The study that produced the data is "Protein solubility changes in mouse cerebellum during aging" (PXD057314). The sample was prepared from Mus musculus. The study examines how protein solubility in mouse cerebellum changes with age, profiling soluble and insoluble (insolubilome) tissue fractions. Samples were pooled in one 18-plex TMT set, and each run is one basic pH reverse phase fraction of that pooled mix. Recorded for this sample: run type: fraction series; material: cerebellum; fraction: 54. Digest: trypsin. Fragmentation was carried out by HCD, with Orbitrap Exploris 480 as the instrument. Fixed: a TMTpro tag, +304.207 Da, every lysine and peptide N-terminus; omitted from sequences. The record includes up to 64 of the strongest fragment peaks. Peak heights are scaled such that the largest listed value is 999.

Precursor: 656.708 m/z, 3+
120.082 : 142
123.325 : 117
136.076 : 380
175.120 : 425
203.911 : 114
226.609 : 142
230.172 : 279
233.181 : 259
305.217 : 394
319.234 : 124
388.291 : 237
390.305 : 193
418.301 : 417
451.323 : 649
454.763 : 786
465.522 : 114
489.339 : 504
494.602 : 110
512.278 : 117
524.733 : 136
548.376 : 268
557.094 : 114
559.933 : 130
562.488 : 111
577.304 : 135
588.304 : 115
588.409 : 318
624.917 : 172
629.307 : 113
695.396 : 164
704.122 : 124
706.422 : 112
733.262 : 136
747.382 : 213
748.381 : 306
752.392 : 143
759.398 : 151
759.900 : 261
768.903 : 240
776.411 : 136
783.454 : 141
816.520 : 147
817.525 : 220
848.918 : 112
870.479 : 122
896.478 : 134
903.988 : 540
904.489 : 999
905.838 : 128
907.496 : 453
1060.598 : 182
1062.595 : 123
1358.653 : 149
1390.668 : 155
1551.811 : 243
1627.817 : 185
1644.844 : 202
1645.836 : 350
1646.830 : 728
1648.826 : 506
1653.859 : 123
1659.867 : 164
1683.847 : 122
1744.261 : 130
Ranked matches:
  IAVVEEDGREDK, probability 99%
Modified residues: only the fixed ones | Chemical formula: C72[13C]14H144N18[15N]4O29 | Calculated monoisotopic mass: 1967.0821 Da | Matched intensity: 28% | Cleavages seen: 8 of 11 | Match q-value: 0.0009 | From protein: Liprin-alpha-2 (Ppfia2, Q8BSS9) | Location: 755-766 | Residues the ladder does not order: V4-E5, G8-R9, E10-D11
Matched peaks: 305.217 intact tag, 390.305 a1+, 418.301 b1+, 451.323 y1+, 454.763 y5++, 489.339 b2+, 512.278 y6++, 588.409 b3+, 695.396 y3+, 759.398 b11++, 759.900 b11++ 13C, 816.520 b5+, 1060.598 b7+